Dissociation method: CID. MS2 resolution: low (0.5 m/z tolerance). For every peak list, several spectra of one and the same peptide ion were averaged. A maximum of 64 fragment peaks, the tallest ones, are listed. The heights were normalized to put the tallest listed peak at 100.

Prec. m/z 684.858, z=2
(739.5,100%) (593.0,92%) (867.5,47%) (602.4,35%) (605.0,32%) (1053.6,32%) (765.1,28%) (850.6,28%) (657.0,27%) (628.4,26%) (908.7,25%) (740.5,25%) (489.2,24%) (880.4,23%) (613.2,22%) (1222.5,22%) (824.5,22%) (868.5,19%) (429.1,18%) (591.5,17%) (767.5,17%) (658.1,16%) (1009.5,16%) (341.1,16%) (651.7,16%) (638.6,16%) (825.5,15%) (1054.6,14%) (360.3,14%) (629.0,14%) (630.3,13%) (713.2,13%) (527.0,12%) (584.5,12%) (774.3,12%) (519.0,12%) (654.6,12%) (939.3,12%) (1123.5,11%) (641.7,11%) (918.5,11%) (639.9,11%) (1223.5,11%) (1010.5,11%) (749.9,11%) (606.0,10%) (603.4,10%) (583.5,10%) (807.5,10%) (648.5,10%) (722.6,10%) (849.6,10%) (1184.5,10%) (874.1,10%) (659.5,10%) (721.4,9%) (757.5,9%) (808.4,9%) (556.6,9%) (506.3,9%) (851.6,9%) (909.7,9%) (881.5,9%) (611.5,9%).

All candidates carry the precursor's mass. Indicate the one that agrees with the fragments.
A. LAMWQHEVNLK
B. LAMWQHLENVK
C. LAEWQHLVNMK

B, peptide LAMWQHLENVK. b and y ions that find a matching peak: 12 for A, 17 for B and 7 for C.

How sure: 99%
Peak identities: 360.3 [y3], 489.2 [y4], 593.0 [y9^2], 602.4 [y5], 603.4 [y5 isotope], 628.4 [y10^2], 630.3 [b5], 721.4 [y6-H2O], 739.5 [y6], 740.5 [y6 isotope], 767.5 [b6], 867.5 [y7], 868.5 [y7 isotope], 880.4 [b7], 881.5 [b7 isotope], 1009.5 [b8], 1010.5 [b8 isotope], 1053.6 [y8], 1054.6 [y8 isotope], 1123.5 [b9], 1184.5 [y9], 1222.5 [b10], 1223.5 [b10 isotope]